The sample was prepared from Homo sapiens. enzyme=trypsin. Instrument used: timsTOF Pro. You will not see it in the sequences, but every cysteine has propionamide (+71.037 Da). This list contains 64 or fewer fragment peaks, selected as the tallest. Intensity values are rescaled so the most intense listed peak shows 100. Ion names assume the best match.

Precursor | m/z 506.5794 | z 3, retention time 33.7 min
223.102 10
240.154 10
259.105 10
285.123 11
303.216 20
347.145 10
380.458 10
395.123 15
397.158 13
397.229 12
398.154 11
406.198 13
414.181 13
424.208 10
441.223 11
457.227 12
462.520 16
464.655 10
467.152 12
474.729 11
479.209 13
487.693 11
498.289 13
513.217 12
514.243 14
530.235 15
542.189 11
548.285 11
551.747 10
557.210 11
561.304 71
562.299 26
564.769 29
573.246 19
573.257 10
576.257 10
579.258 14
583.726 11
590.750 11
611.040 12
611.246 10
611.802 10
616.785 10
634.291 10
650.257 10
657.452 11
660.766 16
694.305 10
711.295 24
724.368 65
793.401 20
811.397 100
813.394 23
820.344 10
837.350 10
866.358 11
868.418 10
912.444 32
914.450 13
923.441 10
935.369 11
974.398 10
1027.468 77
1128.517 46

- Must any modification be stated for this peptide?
  The answer is no.

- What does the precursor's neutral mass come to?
  The expression (m/z − 1.00728) × 3 evaluates to 1516.716 Da.

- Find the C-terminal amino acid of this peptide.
  Arginine, symbol R.

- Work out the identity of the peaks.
  303.216 is y2; 406.198 is y6++; 514.243 is y8++; 561.304 is y4; 564.769 is y9++; 694.305 is y11-NH3++; 724.368 is y5; 793.401 is y6-H2O; 811.397 is y6; 912.444 is y7; 1027.468 is y8; 1128.517 is y9

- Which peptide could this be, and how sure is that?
  LEFTDTSYEEKR
Match confidence: 99%

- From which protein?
  Glutathione S-transferase Mu 3 (GSTM3, P21266), residues 25 to 36.

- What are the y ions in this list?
  y2, y4, y5, y6, y7, y8 and y9.

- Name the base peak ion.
  The ion observed at m/z 811.397 is y6. It represents the last 6 residues (SYEEKR), charge 1+.

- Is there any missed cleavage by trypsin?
  The number of missed sites is 1: after K11.